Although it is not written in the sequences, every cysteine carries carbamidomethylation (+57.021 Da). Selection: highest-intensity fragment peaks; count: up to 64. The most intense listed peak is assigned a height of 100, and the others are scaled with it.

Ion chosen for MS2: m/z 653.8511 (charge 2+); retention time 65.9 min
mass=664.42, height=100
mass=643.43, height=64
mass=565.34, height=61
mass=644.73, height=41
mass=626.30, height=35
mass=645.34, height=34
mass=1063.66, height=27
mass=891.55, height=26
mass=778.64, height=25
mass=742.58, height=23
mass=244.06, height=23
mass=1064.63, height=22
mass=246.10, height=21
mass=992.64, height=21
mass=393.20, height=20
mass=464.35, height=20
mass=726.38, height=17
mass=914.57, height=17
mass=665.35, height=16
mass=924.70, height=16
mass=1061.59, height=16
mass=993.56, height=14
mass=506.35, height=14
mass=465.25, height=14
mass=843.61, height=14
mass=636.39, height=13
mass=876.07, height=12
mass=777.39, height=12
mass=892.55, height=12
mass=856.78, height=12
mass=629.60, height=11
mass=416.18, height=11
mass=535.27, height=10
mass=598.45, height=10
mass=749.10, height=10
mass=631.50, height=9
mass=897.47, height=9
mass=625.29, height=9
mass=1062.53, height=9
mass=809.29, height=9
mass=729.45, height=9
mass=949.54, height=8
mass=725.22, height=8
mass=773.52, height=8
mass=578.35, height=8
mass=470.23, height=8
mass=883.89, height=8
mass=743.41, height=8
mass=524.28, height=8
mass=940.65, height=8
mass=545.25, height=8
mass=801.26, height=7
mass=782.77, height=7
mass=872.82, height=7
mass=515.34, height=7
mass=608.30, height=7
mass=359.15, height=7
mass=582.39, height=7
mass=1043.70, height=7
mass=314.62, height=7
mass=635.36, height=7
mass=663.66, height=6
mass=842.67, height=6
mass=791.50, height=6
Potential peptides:
1. GWATNIVTAFAR, 0.99
Modified residues: none
Theoretical neutral mass: 1305.6830 Da
Precursor error: +3.6 ppm
Intensity explained: 63%
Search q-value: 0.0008
Protein: Methylmalonyl-CoA carboxyltransferase (H641_04588, U1EZ43)
Order not shown by the fragments: G1-W2, A11-R12
Fragment annotation:
246.10: y2
393.20: y3
464.35: y4
565.34: y5
664.42: y6
777.39: y7
891.55: y8
992.64: y9
1063.66: y10
244.06: b2
416.18: b4
643.43: b6
742.58: b7
843.61: b8
914.57: b9
1061.59: b10
626.30: b6-NH3
897.47: b9-NH3
1043.70: b10-H2O
625.29: b6-H2O or y11²⁺
644.73: p-H2O²⁺
665.35: y6 isotope
743.41: b7 isotope
892.55: y8 isotope
993.56: y9 isotope
1062.53: b10 isotope
1064.63: y10 isotope

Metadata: Sample species: Cutibacterium granulosum DSM 20700. Peptides were produced with trypsin as the protease. The mass spectrometer used was Orbitrap Fusion Lumos, with CID as the fragmentation method. Expect fragment mass errors of up to 0.5 m/z.